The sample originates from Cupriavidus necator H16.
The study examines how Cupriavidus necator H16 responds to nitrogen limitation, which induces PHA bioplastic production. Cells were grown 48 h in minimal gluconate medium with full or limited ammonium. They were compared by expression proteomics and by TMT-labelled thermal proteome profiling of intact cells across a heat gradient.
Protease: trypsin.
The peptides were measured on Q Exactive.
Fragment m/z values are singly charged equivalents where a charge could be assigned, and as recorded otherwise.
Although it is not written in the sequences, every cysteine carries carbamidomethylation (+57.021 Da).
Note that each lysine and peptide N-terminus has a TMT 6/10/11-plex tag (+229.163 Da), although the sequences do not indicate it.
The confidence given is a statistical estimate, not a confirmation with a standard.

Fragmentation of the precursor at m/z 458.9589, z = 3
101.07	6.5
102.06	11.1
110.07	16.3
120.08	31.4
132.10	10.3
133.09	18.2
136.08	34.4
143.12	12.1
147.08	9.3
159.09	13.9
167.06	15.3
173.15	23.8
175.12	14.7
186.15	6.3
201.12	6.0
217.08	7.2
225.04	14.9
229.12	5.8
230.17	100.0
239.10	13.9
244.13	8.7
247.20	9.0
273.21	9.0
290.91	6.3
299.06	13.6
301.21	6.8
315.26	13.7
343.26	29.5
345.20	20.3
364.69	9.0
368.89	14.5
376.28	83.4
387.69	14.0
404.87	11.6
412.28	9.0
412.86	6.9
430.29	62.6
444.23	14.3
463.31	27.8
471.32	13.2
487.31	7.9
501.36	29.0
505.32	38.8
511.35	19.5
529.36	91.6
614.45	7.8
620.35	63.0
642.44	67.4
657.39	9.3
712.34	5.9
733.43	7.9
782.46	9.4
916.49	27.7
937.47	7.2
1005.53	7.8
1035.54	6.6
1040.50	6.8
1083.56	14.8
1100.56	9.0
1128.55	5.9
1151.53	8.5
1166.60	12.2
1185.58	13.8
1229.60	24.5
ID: ISVLIDEK [99%]
Modified residues: only the fixed ones
Precursor mass error: +1.0 ppm
Matched intensity: 52%
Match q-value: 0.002
Protein: Aspartokinase (lysC, Q0KCA5)
Species: Cupriavidus necator
Neutral mass: 1373.855 Da
Residues whose order the peaks leave open: none
Ions assigned: 102.06 [imm E] | 201.12 [int ID-CO] | 229.12 [int ID] | 230.17 [whole tag] | 315.26 [a1] | 343.26 [b1] | 376.28 [y1] | 412.28 [b2-H2O] | 430.29 [b2] | 487.31 [y2-H2O] | 501.36 [a3] | 505.32 [y2] | 511.35 [b3-H2O] | 529.36 [b3] | 614.45 [a4] | 620.35 [y3] | 642.44 [b4] | 733.43 [y4]